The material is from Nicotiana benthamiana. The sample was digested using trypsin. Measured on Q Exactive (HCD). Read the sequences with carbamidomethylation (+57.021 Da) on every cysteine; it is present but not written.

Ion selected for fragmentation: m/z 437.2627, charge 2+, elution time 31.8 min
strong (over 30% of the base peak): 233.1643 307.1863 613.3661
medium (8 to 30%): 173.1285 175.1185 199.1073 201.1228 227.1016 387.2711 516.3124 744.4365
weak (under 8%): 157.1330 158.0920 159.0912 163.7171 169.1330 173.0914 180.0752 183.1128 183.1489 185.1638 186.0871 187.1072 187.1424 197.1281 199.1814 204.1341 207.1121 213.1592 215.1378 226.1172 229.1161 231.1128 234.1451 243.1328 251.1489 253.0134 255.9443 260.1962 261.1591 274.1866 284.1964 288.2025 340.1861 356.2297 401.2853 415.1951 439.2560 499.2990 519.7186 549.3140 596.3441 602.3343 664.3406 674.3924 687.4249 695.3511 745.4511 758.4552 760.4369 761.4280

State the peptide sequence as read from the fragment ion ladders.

The precursor has m/z 437.2627 and charge 2+, which gives a neutral mass of 872.511 Da.

From a start of water plus a proton (19.018), the y ions read from the C-terminal end:
y1 175.1185: +156.1007 = R
y2 274.1866: +99.0681 = V
y3 387.2711: +113.0845 = L/I
y4 516.3124: +129.0413 = E
y5 613.3661: +97.0537 = P
y6 760.4369: +147.0708 = F
What is left from the last y ion to MH+: 113.08 = L/I

It matches LFPEIVR, which is 872.512 Da by calculation. The steps do not tell L from I, so the letters chosen there are not shown by the ladders.

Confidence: 0.99
Fragment ions:
613.3661  y5
307.1863  y5²⁺
233.1643  a2
516.3124  y4
175.1185  y1
387.2711  y3
227.1016  internal PE
199.1073  internal PE-CO
340.1861  internal PEI
261.1591  b2
596.3441  y5-NH3
158.0920  y1-NH3
185.1638  internal IV-CO
215.1378  internal EI-CO
274.1866  y2
213.1592  internal IV
760.4369  y6
439.2560  internal PEIV
243.1328  internal EI